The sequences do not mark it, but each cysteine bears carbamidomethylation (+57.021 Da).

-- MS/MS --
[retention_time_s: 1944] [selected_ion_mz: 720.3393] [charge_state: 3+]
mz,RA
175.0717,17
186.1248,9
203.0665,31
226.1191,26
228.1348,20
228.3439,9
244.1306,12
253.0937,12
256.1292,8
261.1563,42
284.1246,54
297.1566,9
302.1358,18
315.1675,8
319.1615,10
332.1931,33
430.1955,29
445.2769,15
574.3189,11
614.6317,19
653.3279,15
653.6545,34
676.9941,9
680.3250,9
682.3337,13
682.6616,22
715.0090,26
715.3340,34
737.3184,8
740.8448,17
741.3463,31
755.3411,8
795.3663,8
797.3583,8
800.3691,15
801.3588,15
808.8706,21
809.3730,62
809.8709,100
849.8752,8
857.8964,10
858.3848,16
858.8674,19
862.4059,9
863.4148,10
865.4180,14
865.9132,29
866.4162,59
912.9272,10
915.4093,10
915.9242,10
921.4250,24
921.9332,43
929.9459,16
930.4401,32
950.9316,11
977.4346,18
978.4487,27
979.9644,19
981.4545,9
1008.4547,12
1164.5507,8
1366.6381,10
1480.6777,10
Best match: DSVQIHDTTGKDCQEIANK
Certainty: secure, 99%
Chemical formula: C87H143N27O35S | Monoisotopic mass: 2157.9961 Da | Precursor mass error: +0.0 ppm | Intensity explained: 33% | Bonds covered: 11 of 18 | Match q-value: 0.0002 | Protein: Fibrinogen gamma chain (Fgg, Q8VCM7) | Protein positions: 166-184 | Precursor neutral mass: 2157.996 Da | Order not fixed by the main ion series: D1-S2, H6-D7, T8-K11, C13-Q14, N18-K19
Interpreted peaks: {"y15^2+ 2nd isotope": 866.4162, "b3-H2O": 284.1246, "y2": 261.1563, "y3": 332.1931, "b2": 203.0665, "b4": 430.1955, "y15^2+ isotope": 865.9132, "y14^2+": 808.8706, "y8": 977.4346, "b3": 302.1358, "a2": 175.0717, "y4": 445.2769, "y15^2+": 865.4180, "y2-NH3": 244.1306, "y5": 574.3189, "y7": 862.4059, "b7": 795.3663, "y3-NH3": 315.1675}

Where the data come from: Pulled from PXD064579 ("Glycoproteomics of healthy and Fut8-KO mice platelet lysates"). The sample analysed here came from Mus musculus. Sample conditions: material: platelet lysate; extract: HILIC glycopeptide enrichment of tryptic peptides. The peptides come from proteins digested with trypsin. Fragment spectra were generated by HCD and measured on Orbitrap Exploris 480.